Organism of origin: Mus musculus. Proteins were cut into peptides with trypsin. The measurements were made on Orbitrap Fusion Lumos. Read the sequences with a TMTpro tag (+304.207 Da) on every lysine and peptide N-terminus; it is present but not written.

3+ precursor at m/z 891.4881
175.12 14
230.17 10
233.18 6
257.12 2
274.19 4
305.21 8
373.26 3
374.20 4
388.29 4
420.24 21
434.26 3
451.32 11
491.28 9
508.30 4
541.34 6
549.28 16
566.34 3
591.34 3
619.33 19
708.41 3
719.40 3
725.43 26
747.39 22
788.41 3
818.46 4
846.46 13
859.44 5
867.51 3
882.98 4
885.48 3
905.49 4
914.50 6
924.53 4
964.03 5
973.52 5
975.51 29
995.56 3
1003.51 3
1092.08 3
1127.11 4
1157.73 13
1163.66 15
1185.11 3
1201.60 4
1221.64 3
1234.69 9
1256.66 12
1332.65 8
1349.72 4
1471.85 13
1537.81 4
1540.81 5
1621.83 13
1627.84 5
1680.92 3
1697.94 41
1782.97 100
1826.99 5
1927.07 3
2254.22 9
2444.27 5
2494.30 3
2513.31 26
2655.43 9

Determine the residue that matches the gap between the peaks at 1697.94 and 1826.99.
The gap equals 129.05 and corresponds to glutamate (E), which has a residue mass of 129.04.

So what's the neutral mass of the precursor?
That works out to 2671.442 Da: (m/z − 1.00728) × 3.

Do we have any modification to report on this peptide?
No modification to report.

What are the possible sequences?
DAQQVEPEGQEKPSPAVVR (0.99)

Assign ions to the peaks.
175.12 (y1), 257.12 (int QQ), 274.19 (y2), 305.21 (whole tag), 373.26 (y3), 420.24 (b1), 491.28 (b2), 541.34 (y5), 591.34 (a3), 619.33 (b3), 719.40 (a4), 725.43 (y7), 747.39 (b4), 818.46 (a5), 846.46 (b5), 885.48 (precursor-H2O^3), 905.49 (y14-NH3^2), 973.52 (int PEGQEK), 975.51 (b6), 1127.11 (y18^2), 1157.73 (y8), 1201.60 (b8), 1471.85 (y11), 1680.92 (y13-NH3), 1697.94 (y13), 1826.99 (y14)

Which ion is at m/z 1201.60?
The peak at m/z 1201.60 is the ion b8, which here means the first 8 residues (DAQQVEPE), charge 1+.